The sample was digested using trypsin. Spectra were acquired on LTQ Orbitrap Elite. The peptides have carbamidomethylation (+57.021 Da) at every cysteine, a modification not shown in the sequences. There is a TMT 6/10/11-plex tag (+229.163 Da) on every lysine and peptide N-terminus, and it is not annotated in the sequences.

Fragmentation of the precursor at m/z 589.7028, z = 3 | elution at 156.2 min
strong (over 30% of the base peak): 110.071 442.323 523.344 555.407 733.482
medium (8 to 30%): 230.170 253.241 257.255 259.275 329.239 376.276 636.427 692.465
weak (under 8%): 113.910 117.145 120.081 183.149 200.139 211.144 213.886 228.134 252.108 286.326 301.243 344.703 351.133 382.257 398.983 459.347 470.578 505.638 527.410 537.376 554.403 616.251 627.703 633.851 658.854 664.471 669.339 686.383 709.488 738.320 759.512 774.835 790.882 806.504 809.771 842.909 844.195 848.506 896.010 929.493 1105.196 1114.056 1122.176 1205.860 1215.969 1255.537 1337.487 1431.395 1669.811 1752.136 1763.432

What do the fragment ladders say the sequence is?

Precursor at m/z 589.7028 and 3+, hence neutral mass 1766.087 Da.

With water plus a proton (19.018) as the starting point, the y ladder from the C-terminus reads:
y1 376.276: +357.258 = K(+229.16)
y2 523.344: +147.068 = F
y3 636.427: +113.083 = L/I
y4 733.482: +97.055 = P
y5 848.506: +115.024 = D
Interval from the last y ion to the full peptide (MH+): 918.59 = a stretch of undetermined residues

Reading from the N-terminal end, the b series starts at a proton (1.007):
b1 329.239: +328.232 = V with the terminal +229.16
b2 442.323: +113.084 = L/I
b3 555.407: +113.084 = L/I
b4 692.465: +137.058 = H
b5 806.504: +114.039 = N

Given the precursor mass, the b ion at 806.504 and the y ion at 848.506 break bonds that are 113.09 apart: L/I

The match is VLLHNIDPLFK (calculated mass 1766.086 Da). The mass differences alone cannot distinguish L from I.

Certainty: confident, 99%
Labelled peaks:
ion	m/z
b3	555.407
Imm-H	110.071
y4	733.482
b2	442.323
y2	523.344
whole tag	230.170
y1	376.276
y3	636.427
b4	692.465
b1	329.239
a3	527.410
y5	848.506
a1	301.243
b5	806.504
int. PL-CO	183.149
a4	664.471
int. HN	252.108
int. NI-CO	200.139
int. PL	211.144
Imm-F	120.081
int. NI	228.134